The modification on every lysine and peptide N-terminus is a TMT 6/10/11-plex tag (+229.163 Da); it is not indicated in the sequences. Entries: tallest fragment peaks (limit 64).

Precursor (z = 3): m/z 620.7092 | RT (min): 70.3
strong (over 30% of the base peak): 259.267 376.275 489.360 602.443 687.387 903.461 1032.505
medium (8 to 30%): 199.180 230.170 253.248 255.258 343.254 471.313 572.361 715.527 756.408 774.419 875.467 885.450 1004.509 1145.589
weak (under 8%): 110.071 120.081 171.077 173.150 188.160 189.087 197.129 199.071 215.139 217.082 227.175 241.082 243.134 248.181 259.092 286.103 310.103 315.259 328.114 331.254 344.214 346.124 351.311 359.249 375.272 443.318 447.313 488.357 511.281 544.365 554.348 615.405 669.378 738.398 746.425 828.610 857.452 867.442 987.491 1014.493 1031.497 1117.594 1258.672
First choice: IQTDSEELLIIK (99%)
Calculated monoisotopic mass: 1859.1021 Da
Error: +2.0 ppm
Cleavages seen: 11 of 11
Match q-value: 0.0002
Source protein: Protein CutA, chloroplastic (KIW84_051568, A0A9D4WMZ9)
Organism: Pisum sativum
Order not fixed by the main ion series: none
Peak labels: int TD-CO at 189.087 | int TD-H2O at 199.071 | int LL-CO at 199.180 | int EL-CO at 215.139 | int TD at 217.082 | int LL at 227.175 | cleaved tag at 230.170 | int EE-H2O at 241.082 | int EL at 243.134 | int EE at 259.092 | a1 at 315.259 | int SEE-H2O at 328.114 | b1 at 343.254 | int SEE at 346.124 | y1-NH3 at 359.249 | y1 at 376.275 | a2 at 443.318 | b2 at 471.313 | y2 at 489.360 | a3 at 544.365 | b3-H2O at 554.348 | b3 at 572.361 | y3 at 602.443 | b4-H2O at 669.378 | b4 at 687.387 | y4 at 715.527 | a5 at 746.425 | b5-H2O at 756.408 | b5 at 774.419 | y5 at 828.610 | a6 at 875.467 | b6-H2O at 885.450 | b6 at 903.461 | a7 at 1004.509 | b7-H2O at 1014.493 | b7 at 1032.505 | a8 at 1117.594 | b8 at 1145.589 | b9 at 1258.672

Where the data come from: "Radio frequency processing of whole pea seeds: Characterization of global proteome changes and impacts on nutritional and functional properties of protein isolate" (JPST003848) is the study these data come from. The sample was prepared from Lathyrus oleraceus subsp. oleraceus. Enzymatic digestion was performed using trypsin. Acquisition was done on Q Exactive.